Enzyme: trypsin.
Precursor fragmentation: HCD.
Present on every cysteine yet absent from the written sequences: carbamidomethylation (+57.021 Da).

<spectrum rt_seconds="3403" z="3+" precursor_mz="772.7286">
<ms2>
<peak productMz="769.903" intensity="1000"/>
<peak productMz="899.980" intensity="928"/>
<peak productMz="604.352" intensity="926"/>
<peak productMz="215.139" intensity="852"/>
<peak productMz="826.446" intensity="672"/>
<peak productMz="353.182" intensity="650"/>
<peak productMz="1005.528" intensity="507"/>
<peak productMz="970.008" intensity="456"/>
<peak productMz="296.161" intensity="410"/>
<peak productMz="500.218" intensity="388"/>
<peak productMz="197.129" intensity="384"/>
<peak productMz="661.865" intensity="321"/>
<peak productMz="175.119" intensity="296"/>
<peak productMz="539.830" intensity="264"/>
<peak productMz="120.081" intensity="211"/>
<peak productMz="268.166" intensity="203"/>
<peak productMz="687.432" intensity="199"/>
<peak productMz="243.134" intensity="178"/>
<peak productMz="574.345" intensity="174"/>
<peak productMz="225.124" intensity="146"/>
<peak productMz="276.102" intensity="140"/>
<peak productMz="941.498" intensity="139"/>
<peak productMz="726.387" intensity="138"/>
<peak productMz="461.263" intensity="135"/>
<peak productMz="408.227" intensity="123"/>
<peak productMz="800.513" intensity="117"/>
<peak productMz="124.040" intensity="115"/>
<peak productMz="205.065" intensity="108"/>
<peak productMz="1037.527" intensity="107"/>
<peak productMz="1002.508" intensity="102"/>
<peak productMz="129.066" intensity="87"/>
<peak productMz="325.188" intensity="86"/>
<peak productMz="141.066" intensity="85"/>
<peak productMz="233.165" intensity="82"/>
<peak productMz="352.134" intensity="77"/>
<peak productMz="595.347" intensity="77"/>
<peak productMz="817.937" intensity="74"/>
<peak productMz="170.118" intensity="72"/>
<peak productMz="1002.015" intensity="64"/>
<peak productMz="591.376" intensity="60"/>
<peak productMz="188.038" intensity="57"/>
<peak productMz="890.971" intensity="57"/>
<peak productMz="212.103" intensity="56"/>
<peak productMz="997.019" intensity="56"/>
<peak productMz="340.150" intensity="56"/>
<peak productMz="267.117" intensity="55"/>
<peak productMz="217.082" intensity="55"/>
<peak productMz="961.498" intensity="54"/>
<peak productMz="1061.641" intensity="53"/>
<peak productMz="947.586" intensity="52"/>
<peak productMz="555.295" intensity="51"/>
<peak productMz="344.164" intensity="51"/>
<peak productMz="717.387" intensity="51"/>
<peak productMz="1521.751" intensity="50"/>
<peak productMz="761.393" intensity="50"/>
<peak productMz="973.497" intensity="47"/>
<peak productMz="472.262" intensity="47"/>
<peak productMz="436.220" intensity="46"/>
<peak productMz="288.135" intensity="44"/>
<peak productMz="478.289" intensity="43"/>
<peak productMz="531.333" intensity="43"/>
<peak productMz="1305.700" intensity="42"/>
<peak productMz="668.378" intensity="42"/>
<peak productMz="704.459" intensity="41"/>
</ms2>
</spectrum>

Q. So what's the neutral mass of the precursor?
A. Computed: 2315.164 Da. Method: (m/z − 1.00728) × 3.

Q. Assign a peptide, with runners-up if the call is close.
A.
* ELAGM[Oxidation]FLSEDENFLLLFRR 99%

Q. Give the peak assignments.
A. 120.081 immonium F | 129.066 int(AG) | 175.119 y1 | 205.065 int(GM[Oxidation]) | 215.139 a2 | 217.082 int(SE) | 225.124 b2-H2O | 243.134 b2 | 276.102 int(AGM[Oxidation]) | 296.161 b3-H2O | 352.134 int(GM[Oxidation]F) | 353.182 b4-H2O | 461.263 y3-NH3 | 478.289 y3 | 500.218 b5-H2O | 539.830 y8^2 | 574.345 y4-NH3 | 591.376 y4 | 595.347 y9-H2O^2 | 604.352 y9^2 | 661.865 y10^2 | 687.432 y5-NH3 | 704.459 y5 | 717.387 y11-H2O^2 | 726.387 y11^2 | 761.393 y12-NH3^2 | 769.903 y12^2 | 800.513 y6-NH3 | 817.937 y13-NH3^2 | 826.446 y13^2 | 890.971 y14-H2O^2 | 899.980 y14^2 | 941.498 y15-CH4SO^2 | 947.586 y7-NH3 | 970.008 y16-CH4SO^2 | 973.497 y15^2 | 1002.015 y16^2 | 1005.528 y17-CH4SO^2 | 1037.527 y17^2 | 1305.700 y10-NH3